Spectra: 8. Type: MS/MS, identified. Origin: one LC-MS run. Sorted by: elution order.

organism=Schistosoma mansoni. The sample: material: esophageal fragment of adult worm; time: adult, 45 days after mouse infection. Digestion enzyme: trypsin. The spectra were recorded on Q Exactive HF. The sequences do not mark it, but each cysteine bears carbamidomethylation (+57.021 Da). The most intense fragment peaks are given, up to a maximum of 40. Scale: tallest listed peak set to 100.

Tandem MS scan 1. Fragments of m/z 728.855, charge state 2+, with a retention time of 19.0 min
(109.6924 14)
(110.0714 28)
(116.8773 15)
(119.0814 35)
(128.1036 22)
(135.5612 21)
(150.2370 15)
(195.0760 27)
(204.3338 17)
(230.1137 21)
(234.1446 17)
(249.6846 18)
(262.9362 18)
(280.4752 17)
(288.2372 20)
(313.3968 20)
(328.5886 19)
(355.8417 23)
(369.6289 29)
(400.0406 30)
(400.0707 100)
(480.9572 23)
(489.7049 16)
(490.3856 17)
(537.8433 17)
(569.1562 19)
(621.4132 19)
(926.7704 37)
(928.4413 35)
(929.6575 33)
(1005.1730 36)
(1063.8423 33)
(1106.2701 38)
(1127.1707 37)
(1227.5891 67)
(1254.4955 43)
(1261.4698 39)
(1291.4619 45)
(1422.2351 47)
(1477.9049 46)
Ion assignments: 234.1446 -> y2, 928.4413 -> y8, 1227.5891 -> y11, 230.1137 -> b2, 110.0714 -> H immonium
Possible sequences:
1) TQGEINHNEVTSK - probable
Bond coverage: 3 of 12; From protein: Pcd6 interacting protein-related (A0A3Q0KIV8); Position in protein: 568-580; Precursor neutral mass: 1455.695 Da

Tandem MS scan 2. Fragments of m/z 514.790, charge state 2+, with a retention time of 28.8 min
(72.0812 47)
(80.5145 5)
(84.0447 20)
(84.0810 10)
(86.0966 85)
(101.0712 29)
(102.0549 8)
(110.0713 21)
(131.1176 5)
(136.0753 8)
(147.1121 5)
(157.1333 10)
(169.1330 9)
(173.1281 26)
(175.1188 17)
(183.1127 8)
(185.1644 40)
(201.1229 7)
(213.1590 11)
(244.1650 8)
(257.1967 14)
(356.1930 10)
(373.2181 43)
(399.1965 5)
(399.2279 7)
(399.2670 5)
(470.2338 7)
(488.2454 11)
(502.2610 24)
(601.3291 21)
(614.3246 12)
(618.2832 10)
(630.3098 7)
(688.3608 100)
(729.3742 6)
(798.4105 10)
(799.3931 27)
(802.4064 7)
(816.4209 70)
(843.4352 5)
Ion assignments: 175.1188 -> y1, 373.2181 -> y3, 502.2610 -> y4, 601.3291 -> y5, 688.3608 -> y6, 816.4209 -> y7, 213.1590 -> b2, 356.1930 -> y3-NH3, 798.4105 -> y7-H2O, 799.3931 -> y7-NH3, 185.1644 -> a2, 72.0812 -> V immonium, 84.0447 -> E-H2O immonium, 86.0966 -> L/I immonium, 101.0712 -> Q immonium, 102.0549 -> E immonium
Possible sequences:
1) VLQSVEPTR - confident
Bond coverage: 6 of 8; Precursor neutral mass: 1027.565 Da

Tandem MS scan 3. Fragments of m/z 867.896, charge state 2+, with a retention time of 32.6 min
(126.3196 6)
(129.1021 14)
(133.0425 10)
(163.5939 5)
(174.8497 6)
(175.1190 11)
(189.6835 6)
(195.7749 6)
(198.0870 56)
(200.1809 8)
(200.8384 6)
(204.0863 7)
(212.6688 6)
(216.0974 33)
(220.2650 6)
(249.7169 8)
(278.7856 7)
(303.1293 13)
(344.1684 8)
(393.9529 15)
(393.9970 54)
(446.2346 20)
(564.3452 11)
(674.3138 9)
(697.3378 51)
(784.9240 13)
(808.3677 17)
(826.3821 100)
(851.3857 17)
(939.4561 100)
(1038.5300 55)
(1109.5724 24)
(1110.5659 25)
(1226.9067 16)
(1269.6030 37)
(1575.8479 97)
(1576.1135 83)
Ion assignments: 175.1190 -> y1, 446.2346 -> y4, 697.3378 -> y6, 826.3821 -> y7, 939.4561 -> y8, 1038.5300 -> y9, 1109.5724 -> y10, 1269.6030 -> y11, 216.0974 -> b2, 303.1293 -> b3, 808.3677 -> y7-H2O, 198.0870 -> b2-H2O, 133.0425 -> C(cam) immonium, 1110.5659 -> y10 iso1
Possible sequences:
1) TNSYCAVIEHNPSSR - confident
Bond coverage: 10 of 14; From protein: Putative leucine-rich transmembrane proteins (A0A3Q0KPC2); Position in protein: 385-399; Precursor neutral mass: 1733.777 Da

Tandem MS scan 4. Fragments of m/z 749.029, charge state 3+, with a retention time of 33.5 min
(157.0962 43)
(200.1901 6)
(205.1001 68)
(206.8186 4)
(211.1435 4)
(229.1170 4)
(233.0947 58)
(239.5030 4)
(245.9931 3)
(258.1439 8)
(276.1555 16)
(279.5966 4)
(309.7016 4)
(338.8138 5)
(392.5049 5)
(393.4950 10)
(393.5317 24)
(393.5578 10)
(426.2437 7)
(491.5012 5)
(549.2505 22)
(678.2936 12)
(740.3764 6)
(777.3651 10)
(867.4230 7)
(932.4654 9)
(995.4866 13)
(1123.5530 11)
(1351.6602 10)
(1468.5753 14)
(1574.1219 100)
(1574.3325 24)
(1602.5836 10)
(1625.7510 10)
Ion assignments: 276.1555 -> y2, 549.2505 -> y5, 678.2936 -> y6, 777.3651 -> y7, 233.0947 -> b2, 258.1439 -> y2-H2O, 205.1001 -> a2, 426.2437 -> int(PATR)
Possible sequences:
1) TMLPATRPSEQQQVEGTDEK - probable
Bond coverage: 5 of 19; Precursor neutral mass: 2244.065 Da

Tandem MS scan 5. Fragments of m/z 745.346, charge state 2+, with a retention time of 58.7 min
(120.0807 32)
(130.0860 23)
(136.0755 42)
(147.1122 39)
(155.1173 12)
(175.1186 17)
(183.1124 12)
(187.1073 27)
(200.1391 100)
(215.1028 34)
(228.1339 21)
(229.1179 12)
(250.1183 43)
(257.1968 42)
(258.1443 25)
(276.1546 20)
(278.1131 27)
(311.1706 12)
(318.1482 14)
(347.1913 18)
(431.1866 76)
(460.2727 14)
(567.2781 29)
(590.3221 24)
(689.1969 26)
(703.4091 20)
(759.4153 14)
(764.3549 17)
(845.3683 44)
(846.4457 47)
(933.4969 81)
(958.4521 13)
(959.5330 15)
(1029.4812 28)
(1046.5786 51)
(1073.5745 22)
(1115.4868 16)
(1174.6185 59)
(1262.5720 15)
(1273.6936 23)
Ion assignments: 147.1122 -> y1, 276.1546 -> y2, 567.2781 -> y4, 845.3683 -> y6, 958.4521 -> y7, 1029.4812 -> y8, 215.1028 -> b2, 130.0860 -> y1-NH3, 258.1443 -> y2-H2O, 187.1073 -> a2, 318.1482 -> int(VM[Oxidation]A), 136.0755 -> Y immonium
Possible sequences:
1) DVVM[Oxidation]ALYDYQEK - confident
Bond coverage: 7 of 11; From protein: Spectrin alpha chain (A0A5K4F8H0); Position in protein: 971-982; Precursor neutral mass: 1488.677 Da
Probable co-eluting peptide: SQVTNLSGIEWVR [z=2] - 175.1186 -> y1, 759.4153 -> y6, 846.4457 -> y7, 959.5330 -> y8, 1073.5745 -> y9, 1174.6185 -> y10, 1273.6936 -> y11

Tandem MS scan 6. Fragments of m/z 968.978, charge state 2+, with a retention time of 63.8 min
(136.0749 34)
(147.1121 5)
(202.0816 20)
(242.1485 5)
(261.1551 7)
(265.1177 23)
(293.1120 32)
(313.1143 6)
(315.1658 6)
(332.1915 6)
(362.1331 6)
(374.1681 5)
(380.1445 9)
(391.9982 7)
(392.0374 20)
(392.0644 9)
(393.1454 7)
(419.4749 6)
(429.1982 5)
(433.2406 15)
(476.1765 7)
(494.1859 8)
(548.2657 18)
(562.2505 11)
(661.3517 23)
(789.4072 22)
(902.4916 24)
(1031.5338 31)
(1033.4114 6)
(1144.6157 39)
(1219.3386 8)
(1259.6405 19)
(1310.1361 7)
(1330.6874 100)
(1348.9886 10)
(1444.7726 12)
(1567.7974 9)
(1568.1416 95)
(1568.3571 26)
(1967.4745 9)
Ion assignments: 147.1121 -> y1, 261.1551 -> y2, 332.1915 -> y3, 433.2406 -> y4, 548.2657 -> y5, 661.3517 -> y6, 789.4072 -> y7, 902.4916 -> y8, 1031.5338 -> y9, 1144.6157 -> y10, 1259.6405 -> y11, 1330.6874 -> y12, 293.1120 -> b2, 380.1445 -> b3, 494.1859 -> b4, 315.1658 -> y3-NH3, 362.1331 -> b3-H2O, 476.1765 -> b4-H2O, 265.1177 -> a2, 202.0816 -> int(SN), 242.1485 -> int(IQ), 429.1982 -> int(ADLE), 136.0749 -> Y immonium
Possible sequences:
1) YESNIADLEIQLDTANK - confident
Bond coverage: 15 of 16; Precursor neutral mass: 1935.941 Da

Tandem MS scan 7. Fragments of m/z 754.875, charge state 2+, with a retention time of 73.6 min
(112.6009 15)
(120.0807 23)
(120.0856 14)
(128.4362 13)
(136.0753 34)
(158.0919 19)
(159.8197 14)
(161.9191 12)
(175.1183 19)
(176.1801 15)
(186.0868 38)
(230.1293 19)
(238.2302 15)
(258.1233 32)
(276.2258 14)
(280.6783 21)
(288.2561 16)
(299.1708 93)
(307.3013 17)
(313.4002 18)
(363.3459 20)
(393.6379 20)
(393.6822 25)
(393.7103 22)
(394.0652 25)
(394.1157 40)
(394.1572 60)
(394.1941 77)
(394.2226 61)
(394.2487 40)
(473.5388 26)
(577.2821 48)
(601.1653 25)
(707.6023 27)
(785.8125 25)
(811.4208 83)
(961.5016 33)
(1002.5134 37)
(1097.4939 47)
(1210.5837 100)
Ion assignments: 577.2821 -> y5, 1097.4939 -> y9, 1210.5837 -> y10, 186.0868 -> b2, 299.1708 -> b3, 394.2487 -> b4-H2O, 158.0919 -> a2, 136.0753 -> Y immonium
Possible sequences:
1) NALIEDYIDSLDK - probable
Bond coverage: 4 of 12; Precursor neutral mass: 1507.735 Da

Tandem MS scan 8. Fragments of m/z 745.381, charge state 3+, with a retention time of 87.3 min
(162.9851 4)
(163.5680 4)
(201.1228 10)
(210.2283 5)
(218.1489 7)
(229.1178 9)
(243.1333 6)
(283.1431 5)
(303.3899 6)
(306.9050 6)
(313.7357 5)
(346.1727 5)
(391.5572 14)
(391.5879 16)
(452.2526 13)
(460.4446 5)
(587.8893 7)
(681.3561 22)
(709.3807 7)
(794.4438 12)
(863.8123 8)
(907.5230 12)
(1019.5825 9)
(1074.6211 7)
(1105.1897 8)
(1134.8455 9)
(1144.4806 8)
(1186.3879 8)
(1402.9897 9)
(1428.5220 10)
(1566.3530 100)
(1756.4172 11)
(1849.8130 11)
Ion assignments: 218.1489 -> y2, 452.2526 -> y4, 681.3561 -> y6, 794.4438 -> y7, 907.5230 -> y8, 201.1228 -> y2-NH3, 283.1431 -> a2
Possible sequences:
1) YFTDELNFPTVLLTQSFAK - probable
Bond coverage: 5 of 18; From protein: Aspartate aminotransferase (A0A3Q0KGY5); Position in protein: 248-266; Precursor neutral mass: 2233.121 Da